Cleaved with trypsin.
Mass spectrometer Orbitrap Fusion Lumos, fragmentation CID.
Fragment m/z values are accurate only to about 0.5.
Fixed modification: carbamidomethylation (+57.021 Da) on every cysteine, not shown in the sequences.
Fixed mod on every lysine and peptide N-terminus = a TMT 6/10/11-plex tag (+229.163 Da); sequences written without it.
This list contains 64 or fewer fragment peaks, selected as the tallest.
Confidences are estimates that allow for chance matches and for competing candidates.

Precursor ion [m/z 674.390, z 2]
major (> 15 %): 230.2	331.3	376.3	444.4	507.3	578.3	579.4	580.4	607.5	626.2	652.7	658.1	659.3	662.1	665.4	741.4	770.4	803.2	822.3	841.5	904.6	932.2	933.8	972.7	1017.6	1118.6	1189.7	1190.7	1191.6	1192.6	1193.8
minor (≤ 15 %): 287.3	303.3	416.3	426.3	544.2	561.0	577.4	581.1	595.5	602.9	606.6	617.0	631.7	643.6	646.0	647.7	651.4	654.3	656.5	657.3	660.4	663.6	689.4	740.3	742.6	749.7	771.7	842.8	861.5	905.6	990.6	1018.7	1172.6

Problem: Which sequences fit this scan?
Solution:
1) TLYYAMK, 0.99

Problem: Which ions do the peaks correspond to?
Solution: y4 741.4; y5 904.6; precursor-H2O^2 665.4; b3 607.5; y3 578.3; b2 444.4; y6 1017.6; b4 770.4; b5 841.5; y1 376.3; b1 331.3; y2 507.3; b6 972.7; y5 13C 905.6; a2 416.3; a1 303.3; y4 13C 742.6; b2-H2O 426.3; y6 13C 1018.7

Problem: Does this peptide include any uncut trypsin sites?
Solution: Missed sites: 0.

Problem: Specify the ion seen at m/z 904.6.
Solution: The annotation at m/z 904.6 is y5, which stands for the last 5 residues (YYAMK), charge 1+.